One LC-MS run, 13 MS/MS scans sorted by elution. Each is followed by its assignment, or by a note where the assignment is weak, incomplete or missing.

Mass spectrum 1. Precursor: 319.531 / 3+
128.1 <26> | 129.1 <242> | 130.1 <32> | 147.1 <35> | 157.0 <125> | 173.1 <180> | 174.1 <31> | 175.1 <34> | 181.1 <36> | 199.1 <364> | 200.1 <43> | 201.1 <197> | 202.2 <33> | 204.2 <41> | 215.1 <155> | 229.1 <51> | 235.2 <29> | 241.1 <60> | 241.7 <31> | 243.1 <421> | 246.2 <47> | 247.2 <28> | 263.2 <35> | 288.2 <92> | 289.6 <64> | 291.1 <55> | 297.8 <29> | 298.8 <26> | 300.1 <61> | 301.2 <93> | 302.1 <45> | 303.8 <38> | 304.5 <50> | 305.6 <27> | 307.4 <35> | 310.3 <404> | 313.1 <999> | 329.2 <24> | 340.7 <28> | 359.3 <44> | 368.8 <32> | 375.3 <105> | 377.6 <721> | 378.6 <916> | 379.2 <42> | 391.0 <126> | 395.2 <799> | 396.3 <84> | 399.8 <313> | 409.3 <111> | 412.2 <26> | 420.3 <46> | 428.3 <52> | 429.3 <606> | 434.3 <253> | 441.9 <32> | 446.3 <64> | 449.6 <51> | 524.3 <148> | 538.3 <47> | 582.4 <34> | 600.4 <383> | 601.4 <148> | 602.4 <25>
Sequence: VTVKPE[+57.0215]VK
Estimated confidence: weak
Competing matches: VTVK[+57.0215]PEVK (very weak)
Localization is not certain.
Peak annotations under the best match: 147.1 -> y1, 246.2 -> y2, 378.6 -> y6²⁺, 429.3 -> y7²⁺, 201.1 -> b2, 428.3 -> b4, 215.1 -> b4²⁺, 129.1 -> y1-H2O, 173.1 -> a2

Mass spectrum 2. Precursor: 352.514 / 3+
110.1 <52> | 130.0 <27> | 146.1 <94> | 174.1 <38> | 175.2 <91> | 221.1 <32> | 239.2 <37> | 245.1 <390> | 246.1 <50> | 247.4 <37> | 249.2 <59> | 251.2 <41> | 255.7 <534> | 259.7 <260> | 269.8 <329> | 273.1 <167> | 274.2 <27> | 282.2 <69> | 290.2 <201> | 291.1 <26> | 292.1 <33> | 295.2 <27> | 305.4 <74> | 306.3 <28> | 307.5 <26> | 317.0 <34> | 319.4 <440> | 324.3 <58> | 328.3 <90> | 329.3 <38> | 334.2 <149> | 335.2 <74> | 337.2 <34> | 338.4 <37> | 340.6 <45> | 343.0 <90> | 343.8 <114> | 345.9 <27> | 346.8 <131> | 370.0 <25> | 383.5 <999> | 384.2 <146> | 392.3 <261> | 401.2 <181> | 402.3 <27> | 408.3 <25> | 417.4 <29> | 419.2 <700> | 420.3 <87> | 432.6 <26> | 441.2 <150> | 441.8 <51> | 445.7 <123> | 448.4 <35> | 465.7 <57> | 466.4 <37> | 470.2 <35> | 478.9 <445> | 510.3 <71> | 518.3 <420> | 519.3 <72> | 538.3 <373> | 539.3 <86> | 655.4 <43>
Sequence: [+26.0157]-VFQHVEDR
Estimated confidence: strong
Competing matches: nothing close
Explained intensity: 53% | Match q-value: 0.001 | Source protein: NADH dehydrogenase-like protein YjlD (yjlD, P80861) | Taxon: Bacillus subtilis
Peak annotations: 175.2 -> y1, 290.2 -> y2, 419.2 -> y3, 518.3 -> y4, 259.7 -> y4²⁺, 655.4 -> y5, 328.3 -> y5²⁺, 392.3 -> y6²⁺, 465.7 -> y7²⁺, 401.2 -> b3, 538.3 -> b4, 269.8 -> b4²⁺, 319.4 -> b5²⁺, 441.2 -> b7²⁺, 245.1 -> a2, 273.1 -> b2 or y2-NH3, 346.8 -> precursor-H2O³⁺, 110.1 -> Imm-H, 402.3 -> b3 13C, 420.3 -> y3 13C, 519.3 -> y4 13C, 539.3 -> b4 13C

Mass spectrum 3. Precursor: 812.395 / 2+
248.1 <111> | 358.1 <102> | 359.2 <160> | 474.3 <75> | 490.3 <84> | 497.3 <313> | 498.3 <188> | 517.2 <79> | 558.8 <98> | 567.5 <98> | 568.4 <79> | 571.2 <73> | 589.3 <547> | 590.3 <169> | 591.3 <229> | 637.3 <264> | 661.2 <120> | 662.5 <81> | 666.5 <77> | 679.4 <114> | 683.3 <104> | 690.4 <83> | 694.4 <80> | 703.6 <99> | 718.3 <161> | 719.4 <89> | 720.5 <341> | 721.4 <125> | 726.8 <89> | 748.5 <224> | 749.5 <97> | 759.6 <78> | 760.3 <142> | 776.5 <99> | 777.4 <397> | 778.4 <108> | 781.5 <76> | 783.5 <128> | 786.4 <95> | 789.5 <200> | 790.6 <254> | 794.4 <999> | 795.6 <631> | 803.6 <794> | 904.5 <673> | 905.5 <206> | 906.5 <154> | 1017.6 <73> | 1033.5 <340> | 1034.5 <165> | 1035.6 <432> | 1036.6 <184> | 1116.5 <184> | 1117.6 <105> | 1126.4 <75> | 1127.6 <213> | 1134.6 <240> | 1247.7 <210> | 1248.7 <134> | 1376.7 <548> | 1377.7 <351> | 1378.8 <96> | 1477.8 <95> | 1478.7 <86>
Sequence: [+57.0215]-RLFDEADETLETK
Estimated confidence: weak
Competing matches: nothing close
Peak annotations: 490.3 -> y4, 591.3 -> y5, 720.5 -> y6, 1035.6 -> y9, 474.3 -> b3, 589.3 -> b4, 718.3 -> b5, 789.5 -> b6, 904.5 -> b7, 1033.5 -> b8, 517.2 -> b8²⁺, 1134.6 -> b9, 1247.7 -> b10, 1376.7 -> b11, 1477.8 -> b12, 359.2 -> y3-H2O, 1017.6 -> y9-H2O, 571.2 -> b4-H2O, 1116.5 -> b9-H2O, 690.4 -> a5, 803.6 -> precursor-H2O²⁺, 590.3 -> b4 13C, 719.4 -> b5 13C, 721.4 -> y6 13C, 905.5 -> b7 13C, 1034.5 -> b8 13C, 1036.6 -> y9 13C, 1248.7 -> b10 13C, 1377.7 -> b11 13C, 1478.7 -> b12 13C

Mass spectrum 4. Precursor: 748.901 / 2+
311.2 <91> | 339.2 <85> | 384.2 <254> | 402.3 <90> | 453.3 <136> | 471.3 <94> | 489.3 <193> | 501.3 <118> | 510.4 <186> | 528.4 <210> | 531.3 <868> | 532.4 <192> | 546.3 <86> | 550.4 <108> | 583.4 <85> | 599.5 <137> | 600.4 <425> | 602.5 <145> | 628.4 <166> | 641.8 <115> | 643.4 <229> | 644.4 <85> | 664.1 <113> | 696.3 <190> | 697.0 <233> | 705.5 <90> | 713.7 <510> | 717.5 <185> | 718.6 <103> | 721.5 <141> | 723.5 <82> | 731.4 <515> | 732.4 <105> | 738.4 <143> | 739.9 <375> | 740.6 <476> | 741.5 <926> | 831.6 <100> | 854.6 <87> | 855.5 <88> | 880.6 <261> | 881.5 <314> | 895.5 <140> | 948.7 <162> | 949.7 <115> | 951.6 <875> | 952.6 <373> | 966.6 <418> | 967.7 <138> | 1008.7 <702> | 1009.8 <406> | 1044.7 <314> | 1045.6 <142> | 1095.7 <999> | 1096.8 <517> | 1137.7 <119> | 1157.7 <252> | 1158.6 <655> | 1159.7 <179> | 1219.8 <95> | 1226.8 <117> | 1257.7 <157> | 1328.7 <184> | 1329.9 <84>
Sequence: SGASVSGPIPLPTE[+57.0215]K
Estimated confidence: moderate
Competing matches: SGASVSGPIPLPTEK[+57.0215] (very weak)
Localization is not certain.
Peak annotations under the best match: 531.3 -> y4, 644.4 -> y5, 741.5 -> y6, 854.6 -> y7, 951.6 -> y8, 1008.7 -> y9, 1095.7 -> y10, 705.5 -> y14²⁺, 402.3 -> b5, 489.3 -> b6, 546.3 -> b7, 643.4 -> b8, 966.6 -> b11, 384.2 -> b5-H2O, 471.3 -> b6-H2O, 528.4 -> b7-H2O, 738.4 -> b9-H2O, 948.7 -> b11-H2O, 739.9 -> precursor-H2O²⁺, 532.4 -> y4 13C, 949.7 -> b11-H2O 13C, 952.6 -> y8 13C, 967.7 -> b11 13C, 1009.8 -> y9 13C, 1096.8 -> y10 13C

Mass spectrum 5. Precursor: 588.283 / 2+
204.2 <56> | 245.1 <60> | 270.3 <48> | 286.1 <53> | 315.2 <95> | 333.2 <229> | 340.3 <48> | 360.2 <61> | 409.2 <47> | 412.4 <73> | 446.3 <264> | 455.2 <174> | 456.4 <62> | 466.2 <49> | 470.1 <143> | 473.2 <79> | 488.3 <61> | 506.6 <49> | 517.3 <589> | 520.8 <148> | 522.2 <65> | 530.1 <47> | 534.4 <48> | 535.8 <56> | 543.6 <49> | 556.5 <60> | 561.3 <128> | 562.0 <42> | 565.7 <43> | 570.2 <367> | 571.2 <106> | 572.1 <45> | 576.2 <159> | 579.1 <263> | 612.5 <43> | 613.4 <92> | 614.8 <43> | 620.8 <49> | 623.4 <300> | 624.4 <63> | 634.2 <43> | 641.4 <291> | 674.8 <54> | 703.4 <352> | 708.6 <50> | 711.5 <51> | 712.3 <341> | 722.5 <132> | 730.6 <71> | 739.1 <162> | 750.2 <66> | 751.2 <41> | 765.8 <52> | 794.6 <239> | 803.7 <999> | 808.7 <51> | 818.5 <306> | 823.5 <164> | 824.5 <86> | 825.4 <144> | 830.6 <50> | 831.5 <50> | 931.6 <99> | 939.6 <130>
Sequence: EDLDWAIE[+57.0215]K
Estimated confidence: weak
Competing matches: EDLDWAIEK[+57.0215] (very weak)
Localization is not certain.
Peak annotations under the best match: 333.2 -> y2, 446.3 -> y3, 517.3 -> y4, 703.4 -> y5, 818.5 -> y6, 931.6 -> y7, 245.1 -> b2, 473.2 -> b4, 315.2 -> y2-H2O, 340.3 -> b3-H2O, 455.2 -> b4-H2O, 641.4 -> b5-H2O, 712.3 -> b6-H2O, 825.4 -> b7-H2O, 456.4 -> b4-H2O 13C

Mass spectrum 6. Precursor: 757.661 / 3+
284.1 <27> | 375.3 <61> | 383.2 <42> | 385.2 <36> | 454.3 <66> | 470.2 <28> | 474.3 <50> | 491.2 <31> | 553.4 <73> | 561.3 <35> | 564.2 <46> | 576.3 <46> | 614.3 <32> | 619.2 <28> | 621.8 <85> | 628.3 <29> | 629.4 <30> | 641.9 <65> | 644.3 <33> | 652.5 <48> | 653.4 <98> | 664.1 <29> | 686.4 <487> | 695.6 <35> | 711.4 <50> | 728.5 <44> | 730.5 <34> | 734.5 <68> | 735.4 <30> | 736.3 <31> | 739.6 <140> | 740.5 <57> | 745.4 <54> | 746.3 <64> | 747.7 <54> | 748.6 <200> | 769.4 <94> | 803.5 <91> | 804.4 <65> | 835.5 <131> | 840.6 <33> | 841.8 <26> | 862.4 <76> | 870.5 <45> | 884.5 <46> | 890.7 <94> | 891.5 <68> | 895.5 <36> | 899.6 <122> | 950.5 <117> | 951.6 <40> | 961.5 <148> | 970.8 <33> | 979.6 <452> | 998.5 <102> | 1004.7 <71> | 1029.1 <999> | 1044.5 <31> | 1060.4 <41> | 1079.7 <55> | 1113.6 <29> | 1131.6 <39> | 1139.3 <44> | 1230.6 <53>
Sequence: TIVC[+57.0215]QDC[+57.0215]NEAIHYFEDEK
Estimated confidence: strong
Competing matches: nothing close
Formula: C96H143N25O35S2 | Explained intensity: 48% | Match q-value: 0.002 | Source protein: Uncharacterized protein YkzW (ykzW, C0H410) | Taxon: Bacillus subtilis | Peptide ends: one end was not made by the enzyme
Peak annotations: 576.3 -> y9²⁺, 835.5 -> y13²⁺, 899.6 -> y14²⁺, 979.6 -> y15²⁺, 1029.1 -> y16²⁺, 686.4 -> y16³⁺, 474.3 -> b4, 998.5 -> b16²⁺, 950.5 -> y7-NH3, 890.7 -> y14-H2O²⁺ or y14-NH3²⁺, 951.6 -> y7-NH3 13C

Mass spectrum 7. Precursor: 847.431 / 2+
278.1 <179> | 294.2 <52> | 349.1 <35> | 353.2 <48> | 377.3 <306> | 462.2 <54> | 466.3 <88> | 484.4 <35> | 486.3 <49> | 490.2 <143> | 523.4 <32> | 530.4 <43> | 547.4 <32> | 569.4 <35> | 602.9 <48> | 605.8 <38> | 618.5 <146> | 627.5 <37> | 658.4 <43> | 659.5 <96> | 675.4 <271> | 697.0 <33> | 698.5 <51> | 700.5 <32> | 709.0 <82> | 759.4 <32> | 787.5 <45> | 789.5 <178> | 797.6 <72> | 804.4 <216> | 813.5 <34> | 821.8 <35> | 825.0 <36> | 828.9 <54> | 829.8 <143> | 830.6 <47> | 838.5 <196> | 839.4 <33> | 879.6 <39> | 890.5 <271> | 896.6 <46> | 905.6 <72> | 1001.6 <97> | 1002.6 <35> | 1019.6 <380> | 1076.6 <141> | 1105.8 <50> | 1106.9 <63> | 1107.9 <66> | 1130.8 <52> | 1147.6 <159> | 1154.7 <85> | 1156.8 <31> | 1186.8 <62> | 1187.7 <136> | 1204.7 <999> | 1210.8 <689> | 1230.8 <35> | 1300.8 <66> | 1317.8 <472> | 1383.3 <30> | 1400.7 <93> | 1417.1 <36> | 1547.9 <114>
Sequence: [+57.0215]-YGVIGQETNGPGGLFK
Estimated confidence: moderate
Competing matches: nothing close
Peak annotations: 294.2 -> y2, 618.5 -> y6, 789.5 -> y8, 890.5 -> y9, 1019.6 -> y10, 1147.6 -> y11, 1204.7 -> y12, 602.9 -> y12²⁺, 1317.8 -> y13, 659.5 -> y13²⁺, 709.0 -> y14²⁺, 278.1 -> b2, 377.3 -> b3, 490.2 -> b4, 547.4 -> b5, 804.4 -> b7, 905.6 -> b8, 1076.6 -> b10, 1230.8 -> b12, 1400.7 -> b14, 1547.9 -> b15, 1186.8 -> y12-H2O, 1187.7 -> y12-NH3, 1300.8 -> y13-NH3, 787.5 -> b7-NH3, 675.4 -> y7 or b6, 1001.6 -> b9-H2O or y10-H2O, 838.5 -> precursor-H2O²⁺

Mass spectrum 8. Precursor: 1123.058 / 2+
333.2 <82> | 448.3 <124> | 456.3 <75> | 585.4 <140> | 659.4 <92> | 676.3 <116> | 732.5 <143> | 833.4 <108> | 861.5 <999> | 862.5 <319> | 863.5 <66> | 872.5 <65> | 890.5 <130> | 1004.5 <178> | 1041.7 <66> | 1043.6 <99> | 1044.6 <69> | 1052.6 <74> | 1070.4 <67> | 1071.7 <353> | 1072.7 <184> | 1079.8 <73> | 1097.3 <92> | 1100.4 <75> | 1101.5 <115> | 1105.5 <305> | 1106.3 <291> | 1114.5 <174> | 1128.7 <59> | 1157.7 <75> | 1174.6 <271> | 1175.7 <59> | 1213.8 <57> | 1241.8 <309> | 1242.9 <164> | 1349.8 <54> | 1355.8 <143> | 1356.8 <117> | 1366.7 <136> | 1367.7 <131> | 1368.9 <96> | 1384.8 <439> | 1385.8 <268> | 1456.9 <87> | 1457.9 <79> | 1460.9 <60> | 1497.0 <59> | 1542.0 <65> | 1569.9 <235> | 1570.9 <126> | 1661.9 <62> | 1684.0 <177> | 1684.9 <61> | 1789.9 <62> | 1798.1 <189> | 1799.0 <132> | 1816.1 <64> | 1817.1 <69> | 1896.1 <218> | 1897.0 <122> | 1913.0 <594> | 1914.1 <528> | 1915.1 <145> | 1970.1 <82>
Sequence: AIRDEFEPIGLNTLNNN[+0.9840]GEK
Estimated confidence: strong
Competing matches: nothing close
Formula: C96H153N27O35 | Explained intensity: 77% | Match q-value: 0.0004 | Source protein: Protein hit (hit, O07513) | Taxon: Bacillus subtilis
Peak annotations: 333.2 -> y3, 448.3 -> y4, 676.3 -> y6, 890.5 -> y8, 1004.5 -> y9, 1174.6 -> y11, 1384.8 -> y13, 1789.9 -> y16, 456.3 -> b4, 585.4 -> b5, 732.5 -> b6, 861.5 -> b7, 1071.7 -> b9, 1128.7 -> b10, 1241.8 -> b11, 1355.8 -> b12, 1456.9 -> b13, 1569.9 -> b14, 1684.0 -> b15, 1798.1 -> b16, 1913.0 -> b17, 1970.1 -> b18, 659.4 -> y6-NH3, 872.5 -> y8-H2O, 1157.7 -> y11-NH3, 1366.7 -> y13-H2O, 833.4 -> a7, 1043.6 -> a9, 1213.8 -> a11, 1542.0 -> a14, 1114.5 -> precursor-H2O²⁺, 862.5 -> b7 13C, 1072.7 -> b9 13C, 1175.7 -> y11 13C, 1242.9 -> b11 13C, 1356.8 -> b12 13C, 1385.8 -> y13 13C, 1457.9 -> b13 13C, 1570.9 -> b14 13C, 1684.9 -> b15 13C, 1799.0 -> b16 13C, 1914.1 -> b17 13C

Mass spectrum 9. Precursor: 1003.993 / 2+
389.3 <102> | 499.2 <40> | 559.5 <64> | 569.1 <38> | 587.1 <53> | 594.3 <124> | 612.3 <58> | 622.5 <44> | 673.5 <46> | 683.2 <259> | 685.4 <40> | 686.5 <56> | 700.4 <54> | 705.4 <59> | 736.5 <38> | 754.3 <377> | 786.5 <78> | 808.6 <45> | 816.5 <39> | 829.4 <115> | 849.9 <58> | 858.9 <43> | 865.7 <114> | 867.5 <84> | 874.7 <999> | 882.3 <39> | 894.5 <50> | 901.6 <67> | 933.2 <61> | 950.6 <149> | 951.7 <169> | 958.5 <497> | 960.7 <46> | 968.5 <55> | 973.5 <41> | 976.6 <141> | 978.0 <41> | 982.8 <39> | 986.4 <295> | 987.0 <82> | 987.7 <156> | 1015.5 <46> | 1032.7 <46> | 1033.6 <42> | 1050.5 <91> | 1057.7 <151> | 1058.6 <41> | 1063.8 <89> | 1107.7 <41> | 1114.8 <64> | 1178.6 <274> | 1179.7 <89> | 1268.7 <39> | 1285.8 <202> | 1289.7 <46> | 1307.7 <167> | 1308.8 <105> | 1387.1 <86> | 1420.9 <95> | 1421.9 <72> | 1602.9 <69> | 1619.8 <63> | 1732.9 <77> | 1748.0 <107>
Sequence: VC[+57.0215]PTELEDLQEQYAALK
Estimated confidence: strong
Competing matches: nothing close
Formula: C87H139N21O31S | Explained intensity: 39% | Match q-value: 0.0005 | Source protein: Alkyl hydroperoxide reductase C (ahpC, P80239) | Taxon: Bacillus subtilis | Peptide ends: one end was not made by the enzyme
Peak annotations: 950.6 -> y8, 1063.8 -> y9, 1178.6 -> y10, 1307.7 -> y11, 1420.9 -> y12, 874.7 -> y15²⁺, 700.4 -> b6, 829.4 -> b7, 1057.7 -> b9, 1289.7 -> y11-H2O, 865.7 -> y15-H2O²⁺, 559.5 -> a5, 1748.0 -> y15 or b15, 1058.6 -> b9 13C, 1179.7 -> y10 13C, 1308.8 -> y11 13C, 1421.9 -> y12 13C

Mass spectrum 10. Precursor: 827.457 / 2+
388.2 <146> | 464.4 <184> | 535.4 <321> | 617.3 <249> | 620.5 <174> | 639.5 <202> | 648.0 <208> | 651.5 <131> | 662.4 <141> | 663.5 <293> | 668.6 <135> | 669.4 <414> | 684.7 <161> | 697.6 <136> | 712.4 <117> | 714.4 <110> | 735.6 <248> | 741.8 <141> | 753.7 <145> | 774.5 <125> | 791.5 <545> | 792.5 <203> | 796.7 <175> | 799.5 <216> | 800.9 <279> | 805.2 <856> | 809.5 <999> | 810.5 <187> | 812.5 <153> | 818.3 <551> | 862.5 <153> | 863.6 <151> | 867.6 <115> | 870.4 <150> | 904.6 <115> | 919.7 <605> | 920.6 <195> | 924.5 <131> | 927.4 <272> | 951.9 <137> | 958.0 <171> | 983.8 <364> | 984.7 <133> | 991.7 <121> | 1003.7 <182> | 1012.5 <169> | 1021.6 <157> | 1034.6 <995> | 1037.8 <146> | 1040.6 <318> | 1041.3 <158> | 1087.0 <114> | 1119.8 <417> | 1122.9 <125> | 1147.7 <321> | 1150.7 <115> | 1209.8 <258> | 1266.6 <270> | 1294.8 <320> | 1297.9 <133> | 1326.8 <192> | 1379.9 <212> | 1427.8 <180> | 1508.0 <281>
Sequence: FLVFLN[+0.9840]GAQQFIQK
Estimated confidence: very strong
Competing matches: nothing close
Formula: C80H120N18O20 | Explained intensity: 42% | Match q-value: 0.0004 | Source protein: Sublancin immunity protein SunI (sunI, O31989) | Taxon: Bacillus subtilis
Peak annotations: 388.2 -> y3, 535.4 -> y4, 663.5 -> y5, 791.5 -> y6, 862.5 -> y7, 919.7 -> y8, 1034.6 -> y9, 1147.7 -> y10, 1294.8 -> y11, 648.0 -> y11²⁺, 697.6 -> y12²⁺, 620.5 -> b5, 735.6 -> b6, 991.7 -> b9, 1119.8 -> b10, 1266.6 -> b11, 1379.9 -> b12, 1508.0 -> b13, 774.5 -> b7-H2O or y6-NH3, 818.3 -> precursor-H2O²⁺, 920.6 -> y8 13C

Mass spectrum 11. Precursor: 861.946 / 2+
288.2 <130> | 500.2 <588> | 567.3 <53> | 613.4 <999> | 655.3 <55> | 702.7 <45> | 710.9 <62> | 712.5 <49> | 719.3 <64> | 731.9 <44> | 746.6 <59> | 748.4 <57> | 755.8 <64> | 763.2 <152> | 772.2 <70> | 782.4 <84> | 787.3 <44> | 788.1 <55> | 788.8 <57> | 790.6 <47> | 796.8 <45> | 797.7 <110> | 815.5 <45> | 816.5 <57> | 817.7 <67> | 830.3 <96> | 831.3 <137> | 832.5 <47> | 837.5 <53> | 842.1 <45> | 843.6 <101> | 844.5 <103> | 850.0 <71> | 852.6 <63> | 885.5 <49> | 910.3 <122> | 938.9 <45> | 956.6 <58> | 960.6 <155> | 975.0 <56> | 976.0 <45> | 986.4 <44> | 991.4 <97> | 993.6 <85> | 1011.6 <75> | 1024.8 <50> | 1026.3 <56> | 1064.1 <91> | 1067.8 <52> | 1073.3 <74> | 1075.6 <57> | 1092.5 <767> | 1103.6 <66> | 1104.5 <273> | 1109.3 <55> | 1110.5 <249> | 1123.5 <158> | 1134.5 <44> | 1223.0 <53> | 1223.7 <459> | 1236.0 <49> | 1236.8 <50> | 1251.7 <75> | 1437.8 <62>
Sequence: [+57.0215]-DIWQYFTVLPDIR
Estimated confidence: moderate
Competing matches: nothing close
Peak annotations: 288.2 -> y2, 500.2 -> y4, 613.4 -> y5, 712.5 -> y6, 960.6 -> y8, 1123.5 -> y9, 1251.7 -> y10, 1437.8 -> y11, 763.2 -> b5, 910.3 -> b6, 1011.6 -> b7, 1110.5 -> b8, 1223.7 -> b9, 1092.5 -> b8-H2O

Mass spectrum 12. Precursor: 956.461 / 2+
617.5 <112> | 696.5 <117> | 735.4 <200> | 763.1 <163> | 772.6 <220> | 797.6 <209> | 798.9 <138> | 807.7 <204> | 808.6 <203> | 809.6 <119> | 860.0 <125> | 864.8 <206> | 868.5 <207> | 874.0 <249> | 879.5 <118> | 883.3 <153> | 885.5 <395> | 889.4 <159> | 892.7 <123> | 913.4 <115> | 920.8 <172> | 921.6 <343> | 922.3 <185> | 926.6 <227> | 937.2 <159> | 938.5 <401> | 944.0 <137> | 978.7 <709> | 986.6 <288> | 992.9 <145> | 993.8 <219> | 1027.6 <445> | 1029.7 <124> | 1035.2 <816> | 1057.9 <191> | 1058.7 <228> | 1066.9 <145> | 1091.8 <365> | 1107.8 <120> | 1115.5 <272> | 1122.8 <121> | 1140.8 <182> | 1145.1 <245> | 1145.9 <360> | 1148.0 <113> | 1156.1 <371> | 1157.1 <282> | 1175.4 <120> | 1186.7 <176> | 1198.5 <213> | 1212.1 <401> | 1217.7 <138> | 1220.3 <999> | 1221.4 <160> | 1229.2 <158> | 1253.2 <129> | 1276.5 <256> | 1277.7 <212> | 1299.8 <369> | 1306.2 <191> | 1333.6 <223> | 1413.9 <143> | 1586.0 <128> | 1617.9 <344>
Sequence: NVLGDC[+57.0215]LLTEALNGFEF
Estimated confidence: very strong
Competing matches: nothing close
Formula: C85H130N20O28S | Explained intensity: 24% | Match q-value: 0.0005 | Source protein: Alpha-galactosidase (melA, O34645) | Taxon: Bacillus subtilis | Peptide ends: one end was not made by the enzyme
Peak annotations: 797.6 -> y7, 926.6 -> y8, 1027.6 -> y9, 1140.8 -> y10, 1586.0 -> y14, 772.6 -> b7, 885.5 -> b8, 986.6 -> b9, 1115.5 -> b10, 1186.7 -> b11, 1299.8 -> b12, 1617.9 -> b15, 868.5 -> b8-NH3, 1413.9 -> y12 or b13

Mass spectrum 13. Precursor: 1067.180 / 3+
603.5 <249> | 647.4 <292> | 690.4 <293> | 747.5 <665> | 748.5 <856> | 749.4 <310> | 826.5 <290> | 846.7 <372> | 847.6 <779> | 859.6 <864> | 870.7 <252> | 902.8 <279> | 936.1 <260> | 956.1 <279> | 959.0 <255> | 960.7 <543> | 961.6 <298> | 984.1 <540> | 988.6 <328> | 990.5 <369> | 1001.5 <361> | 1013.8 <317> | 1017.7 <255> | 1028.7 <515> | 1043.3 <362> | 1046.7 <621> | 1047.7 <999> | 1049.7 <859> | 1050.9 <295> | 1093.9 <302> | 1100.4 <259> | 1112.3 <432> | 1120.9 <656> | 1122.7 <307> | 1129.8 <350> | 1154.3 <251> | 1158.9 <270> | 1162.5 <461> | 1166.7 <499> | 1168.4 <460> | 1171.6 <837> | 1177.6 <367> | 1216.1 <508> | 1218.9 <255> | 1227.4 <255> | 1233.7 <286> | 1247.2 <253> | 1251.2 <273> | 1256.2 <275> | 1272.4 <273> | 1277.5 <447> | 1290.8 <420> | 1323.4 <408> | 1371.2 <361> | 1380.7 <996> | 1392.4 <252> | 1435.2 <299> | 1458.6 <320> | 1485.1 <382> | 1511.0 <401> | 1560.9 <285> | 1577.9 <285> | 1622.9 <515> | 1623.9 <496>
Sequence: FLEADIGITGC[+57.0215]NFAIADTGSVSLVTNEGN[+0.9840]GR
Estimated confidence: moderate
Competing matches: FLEADIGITGC[+57.0215]NFAIADTGSVSLVTN[+0.9840]EGNGR (very weak)
Localization is not certain.
Source protein: Lactate utilization protein B (lutB, O07021) | Taxon: Bacillus subtilis
Peak annotations under the best match: 647.4 -> y6, 748.5 -> y7, 1047.7 -> y10, 1233.7 -> y12, 1290.8 -> y13, 1577.9 -> y16, 1256.2 -> y25²⁺, 859.6 -> b8, 1017.7 -> b10, 1622.9 -> b15, 984.1 -> b19²⁺, 1277.5 -> b25²⁺, 1485.1 -> b29²⁺, 1560.9 -> y16-NH3, 1218.9 -> y24-H2O²⁺, 1247.2 -> y25-H2O²⁺, 1168.4 -> b23-H2O²⁺, 847.6 -> y8 or b16²⁺, 960.7 -> y9 or b9, 1120.9 -> b22²⁺ or y22²⁺, 749.4 -> y7 13C, 1623.9 -> b15 13C

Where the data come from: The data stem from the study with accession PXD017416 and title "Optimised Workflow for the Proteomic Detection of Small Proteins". This sample is of Bacillus subtilis subsp. subtilis str. 168 origin. Protein cleavage by trypsin. Fragmentation used: CID. Fragment masses are of low resolution, good to about 0.5 m/z.